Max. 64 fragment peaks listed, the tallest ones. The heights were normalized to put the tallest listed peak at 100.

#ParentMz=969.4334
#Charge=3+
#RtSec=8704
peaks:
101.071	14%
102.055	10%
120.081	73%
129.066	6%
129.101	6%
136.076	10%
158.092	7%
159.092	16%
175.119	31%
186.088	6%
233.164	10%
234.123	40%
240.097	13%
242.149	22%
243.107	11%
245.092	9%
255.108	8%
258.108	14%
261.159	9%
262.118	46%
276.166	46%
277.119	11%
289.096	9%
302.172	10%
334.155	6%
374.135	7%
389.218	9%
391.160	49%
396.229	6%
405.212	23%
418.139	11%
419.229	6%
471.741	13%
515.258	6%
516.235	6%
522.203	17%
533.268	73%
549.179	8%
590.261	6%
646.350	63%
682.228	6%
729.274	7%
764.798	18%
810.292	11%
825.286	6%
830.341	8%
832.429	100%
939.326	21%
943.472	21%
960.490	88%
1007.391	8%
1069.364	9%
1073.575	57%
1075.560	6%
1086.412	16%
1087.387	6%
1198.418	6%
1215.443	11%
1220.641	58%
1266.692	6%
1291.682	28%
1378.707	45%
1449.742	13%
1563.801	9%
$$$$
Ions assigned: y1 +R 175.12, y2 +T 276.17, y3 +E 405.21, y4 +Q 533.27, y5 +I 646.35, y6 +W 832.43, y7 +Q 960.49, y8 +L 1073.58, y9 +F 1220.64, y10 +A 1291.68, y11 +S 1378.71, y12 +A 1449.74, y13 +N 1563.80, b2 +NF 262.12, b3 +E 391.16, b4 +M 522.20, b5 +C[+57.0215] 682.23, b6 +Q 810.29, b7 +E 939.33, b8 +F 1086.41, b9 +E 1215.44, y1-NH3 158.09, y4-H2O 515.26, y4-NH3 516.24, y7-NH3 943.47, y7-H2O²⁺ 471.74, b2-NH3 245.09, b3-NH3 374.14, b8-NH3 1069.36, b9-NH3 1198.42, a2 234.12, int. NA 186.09, int. FL-CO 233.16, int. QE-H2O 240.10, int. LQ 242.15, int. QN 243.11, int. QE 258.11, int. FL 261.16, int. FE 277.12, int. C[+57.0215]Q 289.10, int. FLQ 389.22, int. C[+57.0215]QE 418.14, int. SAFL 419.23, int. EMC[+57.0215]Q 549.18, imm Q 101.07, imm E 102.06, imm F 120.08, imm W 159.09
Putative peptide: NFEMC[+57.0215]QEFEQNASAFLQWIQETR 99%
Share of listed intensity explained: 91% | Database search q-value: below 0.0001 | Organism: Mus musculus | Neutral mass: 2905.278 Da

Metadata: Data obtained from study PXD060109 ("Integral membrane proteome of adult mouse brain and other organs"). This sample is of Mus musculus origin. Sample details: genotype: wild type; material: spleen; extract: integral membrane fraction (carbonate-extracted); time: adult. Proteolysis was carried out with trypsin.